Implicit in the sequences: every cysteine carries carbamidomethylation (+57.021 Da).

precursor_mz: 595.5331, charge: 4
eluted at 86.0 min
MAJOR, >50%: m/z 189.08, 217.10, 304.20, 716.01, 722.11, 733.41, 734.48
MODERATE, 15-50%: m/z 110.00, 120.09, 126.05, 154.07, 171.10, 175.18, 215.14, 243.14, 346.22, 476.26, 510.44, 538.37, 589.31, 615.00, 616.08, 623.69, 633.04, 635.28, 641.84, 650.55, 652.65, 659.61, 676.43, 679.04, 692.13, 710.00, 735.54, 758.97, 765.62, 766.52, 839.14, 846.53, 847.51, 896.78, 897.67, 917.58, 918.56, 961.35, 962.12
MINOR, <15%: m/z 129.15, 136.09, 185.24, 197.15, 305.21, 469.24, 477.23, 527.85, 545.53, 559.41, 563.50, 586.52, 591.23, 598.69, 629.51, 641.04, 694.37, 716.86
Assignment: SEELEDFFKEAHALGSLGDER
Posterior probability: 99%
Modified residues: none; Molecular formula: C103H155N27O38; Calculated monoisotopic mass: 2378.1026 Da; Bonds covered: 16 of 20; From protein: NUP210 Ig-like domain-containing protein (TGME49_297745, S8GJZ6); Location: 3521-3541; Taxon: Toxoplasma gondii; Stretches of unproven order: S1-E2, K9-A11, G18-D19
Fragment assignments: 175.18 [y1], 304.20 [y2], 476.26 [y4], 589.31 [y5], 676.43 [y6], 733.41 [y7], 846.53 [y8], 917.58 [y9], 527.85 [y10^2], 692.13 [y13^2], 765.62 [y14^2], 839.14 [y15^2], 896.78 [y16^2], 961.35 [y17^2], 679.04 [y18^3], 722.11 [y19^3], 217.10 [b2], 346.22 [b3], 189.08 [a2], 563.50 [y11^2 or b9^2], 591.23 [parent-18^4], 110.00 [immonium H], 120.09 [immonium F], 734.48 [y7 13C], 847.51 [y8 13C], 918.56 [y9 13C]

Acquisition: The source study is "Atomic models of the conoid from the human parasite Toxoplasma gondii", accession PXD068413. organism=Toxoplasma gondii. Peptides were produced with trypsin as the protease. Mass spectrometer: Orbitrap Eclipse. The fragment scans are low resolution (about ±0.5 m/z).